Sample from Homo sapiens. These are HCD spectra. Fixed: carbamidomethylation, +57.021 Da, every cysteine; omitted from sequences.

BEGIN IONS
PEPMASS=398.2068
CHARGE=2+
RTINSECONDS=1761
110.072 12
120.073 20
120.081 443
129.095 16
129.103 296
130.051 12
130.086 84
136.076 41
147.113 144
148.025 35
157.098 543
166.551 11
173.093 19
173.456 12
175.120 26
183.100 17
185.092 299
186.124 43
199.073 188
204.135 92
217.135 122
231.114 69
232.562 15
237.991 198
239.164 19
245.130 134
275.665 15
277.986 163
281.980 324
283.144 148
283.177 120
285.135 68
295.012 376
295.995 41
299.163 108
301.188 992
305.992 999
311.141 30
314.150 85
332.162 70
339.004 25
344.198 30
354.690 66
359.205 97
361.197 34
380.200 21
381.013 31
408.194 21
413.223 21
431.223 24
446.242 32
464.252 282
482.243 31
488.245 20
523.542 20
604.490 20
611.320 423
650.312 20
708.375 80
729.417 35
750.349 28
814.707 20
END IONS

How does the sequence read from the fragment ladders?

The uncharged mass of the precursor at m/z 398.2068 (2+) is 794.399 Da.

y series, C-terminal end first, starting from the mass of water plus a proton (19.018):
y1 147.113: +128.095 = K
y2 204.135: +57.022 = G
y3 301.188: +97.053 = P
y4 464.252: +163.064 = Y
y5 611.320: +147.068 = F
y6 708.375: +97.055 = P
Whole peptide (MH+) minus the last y ion: 87.03 = S

b ladder as read from the N-terminus, with a proton (1.007) as the base:
b2 185.092: +184.085 = possibly P + S (order not shown)
b3 332.162: +147.070 = F

The matched peptide is SPFYPGK, calculated mass 794.396 Da.

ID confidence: 99%
Interpreted peaks:
m/z 120.081: immonium F
m/z 129.103: y1-H2O
m/z 130.086: y1-NH3
m/z 136.076: immonium Y
m/z 147.113: y1
m/z 157.098: a2
m/z 185.092: b2
m/z 186.124: y2-H2O
m/z 204.135: y2
m/z 217.135: int. PF-CO
m/z 245.130: int. PF
m/z 283.144: int. FY-CO
m/z 283.177: y3-H2O
m/z 301.188: y3
m/z 311.141: int. FY
m/z 314.150: b3-H2O
m/z 332.162: b3
m/z 354.690: y6^2
m/z 408.194: int. PFY
m/z 446.242: y4-H2O
m/z 464.252: y4
m/z 611.320: y5
m/z 708.375: y6